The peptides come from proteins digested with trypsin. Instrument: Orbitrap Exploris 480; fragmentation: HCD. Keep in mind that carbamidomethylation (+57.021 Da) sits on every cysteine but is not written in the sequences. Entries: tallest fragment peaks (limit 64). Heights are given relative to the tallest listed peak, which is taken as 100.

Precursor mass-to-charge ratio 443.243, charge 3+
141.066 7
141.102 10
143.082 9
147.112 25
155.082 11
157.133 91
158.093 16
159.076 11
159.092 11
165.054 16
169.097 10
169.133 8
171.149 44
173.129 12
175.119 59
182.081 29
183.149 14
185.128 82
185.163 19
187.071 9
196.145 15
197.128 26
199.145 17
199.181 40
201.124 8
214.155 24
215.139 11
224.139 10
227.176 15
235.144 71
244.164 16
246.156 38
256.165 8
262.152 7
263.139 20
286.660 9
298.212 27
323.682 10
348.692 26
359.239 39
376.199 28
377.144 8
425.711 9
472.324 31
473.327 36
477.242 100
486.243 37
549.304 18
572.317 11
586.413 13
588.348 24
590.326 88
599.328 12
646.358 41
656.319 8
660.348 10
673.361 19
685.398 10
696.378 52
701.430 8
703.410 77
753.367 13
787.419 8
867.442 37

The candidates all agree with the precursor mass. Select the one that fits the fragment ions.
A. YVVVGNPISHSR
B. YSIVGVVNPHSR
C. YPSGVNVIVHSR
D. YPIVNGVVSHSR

Result: A, YVVVGNPISHSR. Matched b and y ions by option: 8 for A, 2 for B, 2 for C and 3 for D.

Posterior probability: 99%
Annotation: 158.093: y1-17, 175.119: y1, 235.144: a2, 256.165: VVG internal, 262.152: y2, 263.139: b2, 298.212: VVV internal, 348.692: y6^2, 425.711: y8-17^2, 486.243: y4, 599.328: y5, 696.378: y6, 867.442: y8